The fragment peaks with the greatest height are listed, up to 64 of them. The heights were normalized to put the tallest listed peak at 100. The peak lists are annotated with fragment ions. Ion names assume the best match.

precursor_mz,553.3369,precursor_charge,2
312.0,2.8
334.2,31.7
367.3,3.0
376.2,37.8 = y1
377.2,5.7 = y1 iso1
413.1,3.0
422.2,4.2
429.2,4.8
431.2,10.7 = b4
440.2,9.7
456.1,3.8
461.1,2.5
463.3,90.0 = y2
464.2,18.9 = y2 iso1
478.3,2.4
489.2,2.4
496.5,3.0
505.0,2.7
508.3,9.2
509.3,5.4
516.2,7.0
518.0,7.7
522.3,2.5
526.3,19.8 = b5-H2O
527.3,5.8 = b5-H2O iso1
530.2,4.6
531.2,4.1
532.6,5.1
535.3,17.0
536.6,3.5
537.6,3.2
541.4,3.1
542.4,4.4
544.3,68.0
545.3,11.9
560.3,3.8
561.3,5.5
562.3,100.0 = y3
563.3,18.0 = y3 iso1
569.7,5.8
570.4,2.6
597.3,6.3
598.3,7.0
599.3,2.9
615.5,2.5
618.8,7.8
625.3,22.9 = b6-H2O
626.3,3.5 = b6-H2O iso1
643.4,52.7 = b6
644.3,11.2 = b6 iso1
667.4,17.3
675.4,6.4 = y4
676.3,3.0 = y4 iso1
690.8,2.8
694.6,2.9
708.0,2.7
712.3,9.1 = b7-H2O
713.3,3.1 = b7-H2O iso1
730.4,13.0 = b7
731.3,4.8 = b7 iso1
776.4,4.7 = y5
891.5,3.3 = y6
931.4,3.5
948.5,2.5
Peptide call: LTDTLVSK(+229.16)
ID confidence: 0.99
Competing matches: none in contention
Modifications: a TMT 6/10/11-plex tag on K8
Molecular formula: C46[13C]4H89N10[15N]O16
Calculated monoisotopic mass: 1104.6593 Da
Precursor error: -0.1 ppm
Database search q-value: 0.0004
Protein: Kinectin (KTN1, Q86UP2)
Stretches of unproven order: L1-T2

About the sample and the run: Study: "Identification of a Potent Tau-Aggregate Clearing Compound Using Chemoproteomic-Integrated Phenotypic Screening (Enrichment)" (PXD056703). Sample origin: Homo sapiens. Chemoproteomic target identification for a tau-aggregate clearing compound: SH-SY5Y cells were treated with photoaffinity/alkyne probe compounds with or without excess competitor compound, and probe-labelled proteins were enriched and quantified by TMT multiplexing. The study aims to find the protein targets (e.g. ER thioredoxin-domain proteins) that mediate tau aggregate clearance. Recorded for this sample: strain: SH-SY5Y; material: cell lysate; extract: streptavidin enrichment of probe-labelled proteins. Proteins were proteolysed with trypsin. For these measurements the instrument was Orbitrap Fusion Lumos and fragmentation was done by CID. Fragment m/z values are accurate only to about 0.5.